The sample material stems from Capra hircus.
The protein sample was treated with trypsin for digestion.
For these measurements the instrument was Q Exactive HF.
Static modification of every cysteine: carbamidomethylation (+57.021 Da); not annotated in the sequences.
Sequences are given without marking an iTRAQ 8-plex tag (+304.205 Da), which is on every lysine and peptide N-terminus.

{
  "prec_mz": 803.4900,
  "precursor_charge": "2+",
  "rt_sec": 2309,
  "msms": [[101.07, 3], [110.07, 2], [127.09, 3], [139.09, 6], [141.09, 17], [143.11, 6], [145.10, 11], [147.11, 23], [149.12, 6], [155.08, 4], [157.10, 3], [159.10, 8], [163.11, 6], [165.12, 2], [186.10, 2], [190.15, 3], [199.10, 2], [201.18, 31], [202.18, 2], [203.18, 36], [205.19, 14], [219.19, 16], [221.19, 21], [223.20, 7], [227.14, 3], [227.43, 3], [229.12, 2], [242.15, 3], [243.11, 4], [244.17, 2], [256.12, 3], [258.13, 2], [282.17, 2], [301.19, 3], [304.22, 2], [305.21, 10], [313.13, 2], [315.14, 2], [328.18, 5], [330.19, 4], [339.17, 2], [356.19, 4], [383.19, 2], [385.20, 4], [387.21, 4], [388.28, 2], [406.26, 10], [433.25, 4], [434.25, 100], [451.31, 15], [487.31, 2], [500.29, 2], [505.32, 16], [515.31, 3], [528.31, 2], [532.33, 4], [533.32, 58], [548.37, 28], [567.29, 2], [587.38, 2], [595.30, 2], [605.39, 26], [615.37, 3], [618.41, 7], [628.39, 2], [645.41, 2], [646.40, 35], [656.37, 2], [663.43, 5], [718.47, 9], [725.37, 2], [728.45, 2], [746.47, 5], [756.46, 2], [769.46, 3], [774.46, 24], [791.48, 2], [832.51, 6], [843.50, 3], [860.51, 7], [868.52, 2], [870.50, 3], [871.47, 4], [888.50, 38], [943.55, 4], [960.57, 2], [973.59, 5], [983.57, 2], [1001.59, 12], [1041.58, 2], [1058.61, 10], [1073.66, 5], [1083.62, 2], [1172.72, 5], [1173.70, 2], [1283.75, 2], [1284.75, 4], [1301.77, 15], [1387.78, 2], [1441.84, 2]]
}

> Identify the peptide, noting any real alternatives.
EVLQNLGPK (0.99)

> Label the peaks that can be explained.
y1 at 451.31; y2 at 548.37; y3 at 605.39; y4 at 718.47; y5 at 832.51; y6 at 960.57; y7 at 1073.66; y8 at 1172.72; b1 at 434.25; b2 at 533.32; b3 at 646.40; b4 at 774.46; b5 at 888.50; b6 at 1001.59; b7 at 1058.61; y6-NH3 at 943.55; b2-H2O at 515.31; b3-H2O at 628.39; b5-H2O at 870.50; b5-NH3 at 871.47; b6-H2O at 983.57; b7-NH3 at 1041.58; a1 at 406.26; a2 at 505.32; a3 at 618.41; a4 at 746.47; a5 at 860.51; a6 at 973.59; internal GP-CO at 127.09; internal GP at 155.08; internal LQ at 242.15; internal QN at 243.11; immonium Q at 101.07

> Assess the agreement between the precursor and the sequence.
With a calculated m/z of 803.4928, the error comes to -3.5 ppm.